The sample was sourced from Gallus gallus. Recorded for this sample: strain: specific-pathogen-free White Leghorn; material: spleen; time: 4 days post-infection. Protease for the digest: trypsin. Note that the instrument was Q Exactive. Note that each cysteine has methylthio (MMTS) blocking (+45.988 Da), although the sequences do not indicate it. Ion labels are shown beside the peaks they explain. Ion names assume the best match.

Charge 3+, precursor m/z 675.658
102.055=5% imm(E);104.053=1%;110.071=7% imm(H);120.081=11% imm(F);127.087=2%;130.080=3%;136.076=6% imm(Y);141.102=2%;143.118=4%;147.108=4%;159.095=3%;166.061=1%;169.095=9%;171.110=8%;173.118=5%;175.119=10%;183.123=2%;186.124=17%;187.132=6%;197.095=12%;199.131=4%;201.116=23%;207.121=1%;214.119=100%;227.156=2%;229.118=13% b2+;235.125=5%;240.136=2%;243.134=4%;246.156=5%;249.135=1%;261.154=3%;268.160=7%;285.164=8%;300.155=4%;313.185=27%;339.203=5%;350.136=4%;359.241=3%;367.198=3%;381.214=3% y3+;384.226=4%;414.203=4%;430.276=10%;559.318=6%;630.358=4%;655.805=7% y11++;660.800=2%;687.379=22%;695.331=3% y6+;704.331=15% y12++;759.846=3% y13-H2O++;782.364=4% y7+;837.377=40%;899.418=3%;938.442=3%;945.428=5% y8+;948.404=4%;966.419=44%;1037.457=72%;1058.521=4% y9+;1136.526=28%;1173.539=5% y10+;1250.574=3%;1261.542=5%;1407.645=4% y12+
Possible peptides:
1) VELFEPHDLYSGEQFSK | fairly high
Formula: C93H133N21O30; Theoretical neutral mass: 2023.9527 Da; Share of listed intensity explained: 15%; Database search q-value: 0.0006; Protein match: Rho guanine nucleotide exchange factor 6 (ARHGEF6, Q5ZLR6); Protein positions: 82-98
Probable second peptide in the scan: VNVAECGAEALAR (2+, m/z 674.82): y1+ 175.12, b2+ 214.12, y2+ 246.16, b3+ 313.19, y3+ 359.24, y4+ 430.28, y5+ 559.32, y6+ 630.36, y7+ 687.38